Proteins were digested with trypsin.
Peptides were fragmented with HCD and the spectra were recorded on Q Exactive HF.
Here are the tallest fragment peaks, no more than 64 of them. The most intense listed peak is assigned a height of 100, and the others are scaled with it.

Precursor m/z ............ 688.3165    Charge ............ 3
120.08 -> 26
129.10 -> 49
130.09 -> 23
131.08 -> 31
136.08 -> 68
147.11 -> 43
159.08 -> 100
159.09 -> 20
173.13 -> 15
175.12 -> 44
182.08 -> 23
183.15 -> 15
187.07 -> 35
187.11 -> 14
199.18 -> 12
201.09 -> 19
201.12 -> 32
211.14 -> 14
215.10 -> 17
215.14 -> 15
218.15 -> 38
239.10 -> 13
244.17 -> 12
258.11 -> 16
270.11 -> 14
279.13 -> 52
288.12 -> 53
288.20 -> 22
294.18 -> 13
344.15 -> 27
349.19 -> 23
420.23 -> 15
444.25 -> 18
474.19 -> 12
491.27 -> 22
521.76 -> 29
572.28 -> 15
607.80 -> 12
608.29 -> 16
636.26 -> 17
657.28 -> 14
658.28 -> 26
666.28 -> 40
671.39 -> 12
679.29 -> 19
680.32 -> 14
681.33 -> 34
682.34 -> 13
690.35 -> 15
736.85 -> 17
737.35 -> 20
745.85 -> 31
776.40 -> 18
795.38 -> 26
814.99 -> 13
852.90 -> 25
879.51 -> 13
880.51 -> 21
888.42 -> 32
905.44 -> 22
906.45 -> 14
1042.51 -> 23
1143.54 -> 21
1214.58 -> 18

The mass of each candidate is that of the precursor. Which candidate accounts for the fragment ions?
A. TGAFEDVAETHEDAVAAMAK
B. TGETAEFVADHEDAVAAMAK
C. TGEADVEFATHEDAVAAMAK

Answer: C

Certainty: 0.99
Ions assigned:
120.08: imm(F)
129.10: y1-H2O
130.09: y1-NH3
131.08: a2
147.11: y1
159.08: b2
187.07: int. GE
187.11: int. DV-CO
201.09: int. EA
201.12: y2-NH3
215.10: int. DV
218.15: y2
258.11: int. GEA
270.11: b3-H2O
288.12: b3
344.15: int. DVE
349.19: y3
420.23: y4
474.19: b5
491.27: y5
521.76: y10++
572.28: y11++
607.80: y12++
681.33: y13++
736.85: y14-H2O++
737.35: y14-NH3++
745.85: y14++
776.40: y8
795.38: y15++
852.90: y16++
888.42: y17++
905.44: y9
1042.51: y10
1143.54: y11
1214.58: y12